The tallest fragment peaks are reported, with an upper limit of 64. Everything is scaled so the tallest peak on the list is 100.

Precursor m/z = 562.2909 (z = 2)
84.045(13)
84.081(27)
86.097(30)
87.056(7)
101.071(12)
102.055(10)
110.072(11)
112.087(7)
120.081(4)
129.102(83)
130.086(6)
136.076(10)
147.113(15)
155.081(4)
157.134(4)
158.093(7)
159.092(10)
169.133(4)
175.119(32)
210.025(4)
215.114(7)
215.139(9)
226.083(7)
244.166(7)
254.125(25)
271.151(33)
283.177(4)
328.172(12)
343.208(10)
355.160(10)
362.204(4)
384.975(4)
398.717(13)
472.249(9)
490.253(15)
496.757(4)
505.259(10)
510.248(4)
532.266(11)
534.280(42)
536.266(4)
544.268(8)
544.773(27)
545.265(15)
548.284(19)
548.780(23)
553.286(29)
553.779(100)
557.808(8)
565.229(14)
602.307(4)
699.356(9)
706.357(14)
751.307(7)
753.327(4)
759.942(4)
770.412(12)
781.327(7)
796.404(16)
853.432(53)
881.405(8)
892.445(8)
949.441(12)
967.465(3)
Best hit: NRGPPPSWGR
How sure: almost certain, 99%
Formula: C49H74N18O13
Calculated monoisotopic mass: 1122.5683 Da
Precursor error: -0.9 ppm
Backbone bonds with an ion: 8 of 9
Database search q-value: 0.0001
Observed mass: 1122.567 Da
Residues whose order the peaks leave open: N1-R2
Peak annotations: 87.056 a1 | 112.087 immonium R-NH3 | 155.081 internal GP | 158.093 y1-NH3 | 159.092 immonium W | 175.119 y1 | 215.114 y2-NH3 | 254.125 b2-NH3 | 271.151 b2 | 328.172 b3 | 496.757 y9-NH3++ | 505.259 y4 | 553.286 precursor-H2O++ | 553.779 precursor-NH3++ | 602.307 y5 | 699.356 y6 | 706.357 b7 | 796.404 y7 | 853.432 y8 | 892.445 b8

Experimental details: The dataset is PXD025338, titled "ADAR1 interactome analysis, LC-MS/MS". Source organism: Homo sapiens. Recorded for this sample: strain: HEK-293T; material: cells. The proteins underwent trypsin digestion. Which instrument and fragmentation? Q Exactive and HCD.